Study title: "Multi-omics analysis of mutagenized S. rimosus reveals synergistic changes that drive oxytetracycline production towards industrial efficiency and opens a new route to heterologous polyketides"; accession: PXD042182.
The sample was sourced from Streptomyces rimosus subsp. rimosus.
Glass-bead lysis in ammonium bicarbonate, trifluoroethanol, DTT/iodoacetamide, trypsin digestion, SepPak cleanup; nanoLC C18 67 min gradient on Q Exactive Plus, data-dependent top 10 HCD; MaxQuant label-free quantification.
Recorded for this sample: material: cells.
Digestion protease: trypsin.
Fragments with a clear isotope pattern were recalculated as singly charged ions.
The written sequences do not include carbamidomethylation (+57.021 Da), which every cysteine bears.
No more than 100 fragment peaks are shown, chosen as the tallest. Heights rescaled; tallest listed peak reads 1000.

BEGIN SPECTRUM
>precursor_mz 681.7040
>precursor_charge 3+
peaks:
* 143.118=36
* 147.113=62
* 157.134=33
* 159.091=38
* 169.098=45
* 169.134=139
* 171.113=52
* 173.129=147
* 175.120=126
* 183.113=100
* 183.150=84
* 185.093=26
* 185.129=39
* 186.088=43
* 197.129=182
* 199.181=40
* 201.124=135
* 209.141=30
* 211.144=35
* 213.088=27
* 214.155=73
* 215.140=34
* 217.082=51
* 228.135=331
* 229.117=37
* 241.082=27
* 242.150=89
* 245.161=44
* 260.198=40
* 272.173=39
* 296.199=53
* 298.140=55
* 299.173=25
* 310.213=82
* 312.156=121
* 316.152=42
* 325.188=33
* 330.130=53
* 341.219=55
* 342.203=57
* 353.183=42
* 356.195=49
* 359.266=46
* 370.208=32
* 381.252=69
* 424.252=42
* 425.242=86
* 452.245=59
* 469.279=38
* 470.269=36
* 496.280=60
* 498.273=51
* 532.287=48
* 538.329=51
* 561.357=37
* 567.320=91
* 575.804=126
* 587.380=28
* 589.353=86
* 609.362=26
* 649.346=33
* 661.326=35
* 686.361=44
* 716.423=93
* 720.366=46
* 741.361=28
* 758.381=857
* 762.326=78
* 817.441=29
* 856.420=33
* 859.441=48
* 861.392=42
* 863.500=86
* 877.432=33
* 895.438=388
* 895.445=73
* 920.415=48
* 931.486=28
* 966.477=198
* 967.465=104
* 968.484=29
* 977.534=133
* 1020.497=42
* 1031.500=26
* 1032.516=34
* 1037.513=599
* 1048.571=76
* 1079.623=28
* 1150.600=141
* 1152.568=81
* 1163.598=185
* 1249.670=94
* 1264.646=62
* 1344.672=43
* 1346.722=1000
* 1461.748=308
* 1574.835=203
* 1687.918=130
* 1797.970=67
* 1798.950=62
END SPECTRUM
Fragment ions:
ion	m/z
y1	175.12
y5	532.29
y6	661.33
y7	758.38
y8	895.44
y9	966.48
y10	1037.51
y11	1150.60
y11++	575.80
y12	1249.67
y13	1346.72
y14	1461.75
y15	1574.84
y16	1687.92
b3	228.14
b4	356.20
b5	469.28
b18	1797.97
y7-NH3	741.36
y8-H2O	877.43
y10-NH3	1020.50
y17-NH3	1798.95
int(AV-CO)	143.12
int(IA-CO)	157.13
int(PV-CO)	169.13
int(AV)	171.11
int(DP-CO)	185.09
int(IA)	185.13
int(PV)	197.13
int(LD-CO)	201.12
int(DP)	213.09
int(QL-CO)	214.16
int(LD)	229.12
int(QL)	242.15
int(AVQ)	299.17
int(PVI)	310.21
int(DPV)	312.16
int(VQL)	341.22
int(LLD)	342.20
int(PVIA)	381.25
int(LDPV)	425.24
Best candidate: GAVQLLDPVIAAHPENTAAR
Certainty: confident, 99%
Next best: none
Elemental formula: C89H147N27O28; Calculated monoisotopic mass: 2042.0909 Da; Precursor mass error: -0.4 ppm; Intensity explained: 66%; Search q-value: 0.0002; Source protein: Tetratricopeptide repeat protein (SRIMR7_31225, A0ABY3Z9B1); Location: 63-82; Taxon: Streptomyces rimosus; Precursor neutral mass: 2042.090 Da; Residues the ladder does not order: G1-V3, N16-A18